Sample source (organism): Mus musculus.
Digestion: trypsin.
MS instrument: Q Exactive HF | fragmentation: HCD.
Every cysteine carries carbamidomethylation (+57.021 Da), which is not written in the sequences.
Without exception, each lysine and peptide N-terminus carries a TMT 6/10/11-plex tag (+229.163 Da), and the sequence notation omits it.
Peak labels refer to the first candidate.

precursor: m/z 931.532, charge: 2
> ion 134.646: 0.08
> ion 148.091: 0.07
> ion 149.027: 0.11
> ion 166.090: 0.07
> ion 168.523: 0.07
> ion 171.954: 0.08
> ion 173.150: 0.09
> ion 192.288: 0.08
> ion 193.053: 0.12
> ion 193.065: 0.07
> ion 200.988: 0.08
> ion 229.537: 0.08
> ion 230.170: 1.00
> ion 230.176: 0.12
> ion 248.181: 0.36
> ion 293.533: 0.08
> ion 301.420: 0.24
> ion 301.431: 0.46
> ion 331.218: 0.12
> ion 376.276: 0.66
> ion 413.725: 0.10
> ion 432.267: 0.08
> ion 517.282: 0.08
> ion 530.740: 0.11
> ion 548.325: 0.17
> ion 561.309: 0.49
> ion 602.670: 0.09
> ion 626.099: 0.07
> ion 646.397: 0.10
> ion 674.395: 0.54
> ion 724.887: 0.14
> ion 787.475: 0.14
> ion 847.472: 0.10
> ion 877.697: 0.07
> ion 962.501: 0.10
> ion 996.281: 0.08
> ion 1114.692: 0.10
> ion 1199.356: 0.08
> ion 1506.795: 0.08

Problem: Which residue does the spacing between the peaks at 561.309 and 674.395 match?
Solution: The gap comes to 113.086. The residue that fits is leucine or isoleucine (L/I), residue mass 113.084.

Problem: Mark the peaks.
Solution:
376.276	y1 +K
548.325	y3 +GD
847.472	y6 +GEI
962.501	y7 +D
331.218	b1 +T
432.267	b2 +T
561.309	b3 +E
674.395	b4 +I
787.475	b5 +L
646.397	a4
230.170	tag ion

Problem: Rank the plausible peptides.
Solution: TTEILLDGEIGDK [very high, 99%]

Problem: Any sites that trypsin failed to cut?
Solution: No.

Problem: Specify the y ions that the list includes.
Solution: y1, y3, y6 and y7.